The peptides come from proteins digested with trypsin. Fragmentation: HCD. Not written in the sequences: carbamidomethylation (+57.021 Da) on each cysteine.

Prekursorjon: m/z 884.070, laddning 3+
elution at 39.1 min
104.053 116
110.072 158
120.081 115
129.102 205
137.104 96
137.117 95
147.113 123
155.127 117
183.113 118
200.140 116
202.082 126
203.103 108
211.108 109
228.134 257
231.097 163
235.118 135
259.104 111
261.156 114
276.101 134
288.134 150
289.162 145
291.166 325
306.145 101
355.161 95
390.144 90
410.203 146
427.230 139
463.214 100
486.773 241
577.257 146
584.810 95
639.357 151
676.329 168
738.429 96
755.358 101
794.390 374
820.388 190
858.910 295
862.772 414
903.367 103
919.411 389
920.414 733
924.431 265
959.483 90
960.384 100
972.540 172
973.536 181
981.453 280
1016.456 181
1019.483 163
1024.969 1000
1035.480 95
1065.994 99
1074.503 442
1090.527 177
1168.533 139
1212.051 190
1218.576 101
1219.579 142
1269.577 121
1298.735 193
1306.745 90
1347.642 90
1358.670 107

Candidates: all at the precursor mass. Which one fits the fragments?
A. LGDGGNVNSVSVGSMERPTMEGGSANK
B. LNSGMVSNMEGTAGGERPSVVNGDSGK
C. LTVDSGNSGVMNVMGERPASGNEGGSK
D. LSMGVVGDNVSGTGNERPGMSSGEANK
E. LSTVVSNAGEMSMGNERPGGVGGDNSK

B; LNSGMVSNMEGTAGGERPSVVNGDSGK.

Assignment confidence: 90%
Ions assigned: 104.053 immonium M | 129.102 y1-18 | 147.113 y1 | 200.140 a2 | 202.082 internal NS | 211.108 b2-17 | 228.134 b2 | 259.104 internal NSG | 276.101 internal SGM | 291.166 y3 | 355.161 b4-17 | 390.144 internal NSGM | 463.214 y5 | 577.257 y6 | 676.329 y7 | 794.390 y17^2 | 858.910 y18^2 | 924.431 y19^2 | 959.483 y10 | 981.453 y20^2 | 1016.456 y21-17^2 | 1024.969 y21^2 | 1065.994 y22-17^2 | 1074.503 y22^2 | 1168.533 y24^2 | 1212.051 y25^2 | 1358.670 y14